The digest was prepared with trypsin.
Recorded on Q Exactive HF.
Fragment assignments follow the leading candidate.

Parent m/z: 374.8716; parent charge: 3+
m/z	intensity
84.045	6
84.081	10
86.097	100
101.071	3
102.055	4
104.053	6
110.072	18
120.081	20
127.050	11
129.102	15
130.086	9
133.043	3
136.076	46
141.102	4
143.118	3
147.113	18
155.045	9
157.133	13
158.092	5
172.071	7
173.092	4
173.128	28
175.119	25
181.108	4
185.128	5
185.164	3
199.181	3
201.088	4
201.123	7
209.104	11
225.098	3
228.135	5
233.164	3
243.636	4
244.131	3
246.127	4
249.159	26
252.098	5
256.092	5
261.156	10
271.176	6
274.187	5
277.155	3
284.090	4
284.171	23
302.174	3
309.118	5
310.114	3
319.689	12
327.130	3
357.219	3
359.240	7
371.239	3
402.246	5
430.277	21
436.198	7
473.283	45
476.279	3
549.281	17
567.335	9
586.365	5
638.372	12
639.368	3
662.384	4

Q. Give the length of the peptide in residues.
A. Peptide length = 11 residues.

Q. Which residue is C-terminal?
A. It is arginine (R).

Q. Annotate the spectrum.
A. y1 = 175.119; y3 = 359.240; y4 = 430.277; y5 = 567.335; y5^2 = 284.171; y6 = 638.372; y6^2 = 319.689; b2 = 172.071; y1-17 = 158.092; y2-17 = 271.176; b2-17 = 155.045; b3-17 = 284.090; E-18 immonium = 84.045; L/I immonium = 86.097; E immonium = 102.055; H immonium = 110.072

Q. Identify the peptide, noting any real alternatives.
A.
  GNEAIAHAAIR [almost certain]

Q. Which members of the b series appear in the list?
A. b2.

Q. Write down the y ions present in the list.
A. y1, y3, y4, y5 and y6.

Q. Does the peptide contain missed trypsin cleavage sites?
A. Zero missed sites.

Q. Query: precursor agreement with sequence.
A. Error in ppm: -1.1 (calculated m/z 374.8720).